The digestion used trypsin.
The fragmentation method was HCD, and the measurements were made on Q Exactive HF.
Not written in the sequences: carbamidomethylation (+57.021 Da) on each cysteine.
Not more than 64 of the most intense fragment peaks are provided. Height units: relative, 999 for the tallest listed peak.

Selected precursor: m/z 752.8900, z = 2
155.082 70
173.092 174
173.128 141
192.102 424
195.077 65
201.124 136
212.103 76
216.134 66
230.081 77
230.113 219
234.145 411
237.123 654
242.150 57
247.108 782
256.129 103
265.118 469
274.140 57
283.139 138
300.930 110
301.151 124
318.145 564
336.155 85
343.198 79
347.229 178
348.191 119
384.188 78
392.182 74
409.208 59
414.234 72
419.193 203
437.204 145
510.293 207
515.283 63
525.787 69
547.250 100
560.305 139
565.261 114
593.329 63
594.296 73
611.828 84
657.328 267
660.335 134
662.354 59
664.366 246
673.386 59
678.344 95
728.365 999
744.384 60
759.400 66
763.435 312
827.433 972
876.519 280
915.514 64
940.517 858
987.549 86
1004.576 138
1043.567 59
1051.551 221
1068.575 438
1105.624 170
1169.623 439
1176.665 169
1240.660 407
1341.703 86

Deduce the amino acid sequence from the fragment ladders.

Precursor: m/z 752.8900; charge: 2+; neutral mass: 1503.765 Da.

In the y series, reading runs from the C-terminus and begins at water plus a proton (19.018):
y2 234.145: +215.127 = a gap that fits K + S (order open)
y3 347.229: +113.084 = L/I
y4 510.293: +163.064 = Y
y5 657.328: +147.035 = M(+15.99)
y6 728.365: +71.037 = A
y7 827.433: +99.068 = V
y8 940.517: +113.084 = L/I
y9 1068.575: +128.058 = Q
y10 1169.623: +101.048 = T
y11 1240.660: +71.037 = A
y12 1341.703: +101.043 = T
Intact peptide (MH+) less the final y ion: 163.07 = Y

b series | from N-terminus | start H+ (1.007):
b2 265.118: +264.111 = a gap that fits T + Y (order open)
b3 336.155: +71.037 = A
b4 437.204: +101.049 = T
b5 565.261: +128.057 = Q
b6 678.344: +113.083 = L/I

The steps fix YTATQLVAM(+15.99)YL[gap 215.127], where a mass stands for residues that they leave open. I and L are not distinguished.

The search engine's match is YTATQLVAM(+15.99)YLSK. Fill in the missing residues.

SK weighs 215.127, for the gap of 215.127.
The peptide's calculated mass is 1503.764 Da.

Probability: 0.99
Interpreted peaks:
  155.082 internal TA-H2O
  173.092 internal TA
  173.128 internal LS-CO
  201.124 internal LS
  212.103 internal TQ-H2O
  216.134 y2-H2O
  230.113 internal TQ
  234.145 y2
  237.123 a2
  242.150 internal QL
  247.108 b2-H2O
  256.129 internal TAT-H2O
  265.118 b2
  274.140 internal TAT
  283.139 internal ATQ-H2O
  301.151 internal ATQ
  318.145 b3-H2O
  336.155 b3
  343.198 internal TQL
  347.229 y3
  409.208 a4
  414.234 internal ATQL
  419.193 b4-H2O
  437.204 b4
  510.293 y4
  525.787 y9-H2O^2
  547.250 b5-H2O
  565.261 b5
  593.329 y5-CH4SO
  611.828 y11-H2O^2
  657.328 y5
  660.335 b6-H2O
  662.354 y12-H2O^2
  664.366 y6-CH4SO
  678.344 b6
  728.365 y6
  759.400 b7-H2O
  763.435 y7-CH4SO
  827.433 y7
  876.519 y8-CH4SO
  940.517 y8
  1004.576 y9-CH4SO
  1051.551 y9-NH3
  1068.575 y9
  1105.624 y10-CH4SO
  1169.623 y10
  1176.665 y11-CH4SO
  1240.660 y11
  1341.703 y12